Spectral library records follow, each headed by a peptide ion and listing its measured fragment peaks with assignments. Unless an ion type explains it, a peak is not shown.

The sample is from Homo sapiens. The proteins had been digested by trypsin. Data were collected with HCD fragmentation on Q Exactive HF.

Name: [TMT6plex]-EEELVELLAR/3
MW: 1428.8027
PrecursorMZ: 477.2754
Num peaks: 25
158.092 8 y1-NH3
175.119 35 y1
185.128 5 int. LA
201.123 5 int. VE-CO
215.139 12 int. EL-CO
229.118 7 int. VE
229.129 9 y2-NH3
230.170 9 tag ion
243.134 10 int. EL
246.156 15 y2
331.218 6 a1
342.213 7 y3-NH3
359.213 15 b1
359.240 17 y3
460.260 9 a2
472.324 25 y4
488.255 34 b2
583.356 9 y5-H2O
589.303 31 a3
601.367 43 y5
617.298 100 b3
700.434 7 y6
702.386 12 a4
730.382 44 b4
829.450 6 b5
Probability correct: 99%

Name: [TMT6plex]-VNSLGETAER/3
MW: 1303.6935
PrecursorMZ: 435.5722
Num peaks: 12
158.092 15 y1-NH3
175.119 49 y1
230.170 100 tag ion
301.243 23 a1
329.238 44 b1
375.199 17 y3
443.281 75 b2
476.246 32 y4
502.318 60 a3
512.303 26 b3-H2O
530.313 75 b3
662.310 39 y6
Probability correct: 99%

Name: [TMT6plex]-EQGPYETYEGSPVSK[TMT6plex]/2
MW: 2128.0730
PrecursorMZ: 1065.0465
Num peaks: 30
136.076 11 imm Y
230.170 100 tag ion
331.217 31 a1
359.212 53 b1
376.275 30 y1
390.166 7 int. PYE
459.276 16 a2
463.307 55 y2
487.271 45 b2
544.293 30 b3
641.345 7 b4
659.429 61 y4
746.461 11 y5
776.414 23 a5
803.482 29 y6
804.409 20 b5
905.456 13 a6
914.513 6 y7-H2O
932.525 12 y7
933.451 26 b6
1016.488 6 b7-H2O
1034.498 13 b7
1095.588 12 y8
1169.570 5 a8
1196.638 11 y9
1197.564 7 b8
1326.605 12 b9
1383.626 7 b10
1442.665 7 a11
1470.661 8 b11
Probability correct: 99%

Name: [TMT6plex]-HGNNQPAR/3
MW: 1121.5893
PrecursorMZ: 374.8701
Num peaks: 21
110.072 92 imm H
112.087 11 imm R-NH3
158.092 18 y1-NH3
172.108 11 y3++
175.119 100 y1
184.118 94 b1++
212.629 13 b2++
229.129 15 y2-NH3
230.170 67 tag ion
246.156 51 y2
269.650 42 b3++
318.158 24 b4-NH3++
326.182 23 y3-NH3
326.671 34 b4++
339.234 20 a1
343.209 87 y3
367.229 39 b1
424.250 17 b2
454.240 28 y4-NH3
538.293 27 b3
652.336 15 b4
Probability correct: 99%

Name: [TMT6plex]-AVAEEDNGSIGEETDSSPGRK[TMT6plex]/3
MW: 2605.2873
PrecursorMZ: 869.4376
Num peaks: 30
230.170 100 tag ion
273.212 24 a1
301.207 54 b1
335.216 10 y4-NH3++
343.729 6 y4++
372.281 15 a2
376.276 35 y1
400.276 36 b2
430.761 47 y6++
471.312 35 b3
538.798 8 y8++
600.355 30 b4
603.320 6 y9++
669.424 26 y4-NH3
686.451 12 y4
696.351 10 y11++
729.398 19 b5
756.457 7 y5-NH3
843.487 8 y6-NH3
844.424 33 b6
860.514 30 y6
863.763 6 parent-NH3+++
881.942 8 y15++
958.468 9 b7
1015.488 8 b8
1076.591 10 y8
1084.510 13 b9-H2O
1102.521 15 b9
1205.632 6 y9
1391.696 16 y11
Probability correct: 99%